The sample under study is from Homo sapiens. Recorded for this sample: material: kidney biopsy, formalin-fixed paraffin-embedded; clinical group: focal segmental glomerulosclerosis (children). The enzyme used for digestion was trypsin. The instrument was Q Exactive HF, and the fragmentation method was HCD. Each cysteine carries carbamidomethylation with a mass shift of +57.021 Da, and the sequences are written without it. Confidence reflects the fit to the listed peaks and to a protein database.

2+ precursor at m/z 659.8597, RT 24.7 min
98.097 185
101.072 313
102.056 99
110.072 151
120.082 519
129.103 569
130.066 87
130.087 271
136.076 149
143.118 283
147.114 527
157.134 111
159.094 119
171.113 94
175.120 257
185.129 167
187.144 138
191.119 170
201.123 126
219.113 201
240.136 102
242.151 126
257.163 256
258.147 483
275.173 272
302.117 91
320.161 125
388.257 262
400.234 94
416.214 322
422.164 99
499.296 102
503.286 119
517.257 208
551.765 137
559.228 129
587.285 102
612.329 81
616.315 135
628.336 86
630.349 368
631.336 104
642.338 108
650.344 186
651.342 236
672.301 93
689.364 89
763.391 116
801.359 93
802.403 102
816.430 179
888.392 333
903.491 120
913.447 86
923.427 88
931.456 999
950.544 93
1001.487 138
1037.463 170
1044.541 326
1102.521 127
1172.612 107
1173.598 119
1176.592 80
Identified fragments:
931.456,b8
129.103,y1-H2O
147.114,y1
258.147,y2-NH3
630.349,b6
1044.541,b9
416.214,b4
101.072,immonium Q
275.173,y2
130.087,y1-NH3
388.257,y3
257.163,y2-H2O
651.342,prec-NH3²⁺
816.430,b7
242.151,int. IQ
903.491,y7
159.094,immonium W
503.286,y4
302.117,int. WD
689.364,y5
913.447,b8-H2O
1176.592,y10
Hits:
1. K[+14.0157]SADTLWDIQK [90%]
Precursor error: +9.1 ppm; Intensity explained: 50%; Bond coverage: 7 of 10; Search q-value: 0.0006; Protein match: L-lactate dehydrogenase B chain (LDHB, P07195); Organism: Homo sapiens; Residues the ladder does not order: S2-D4, T5-L6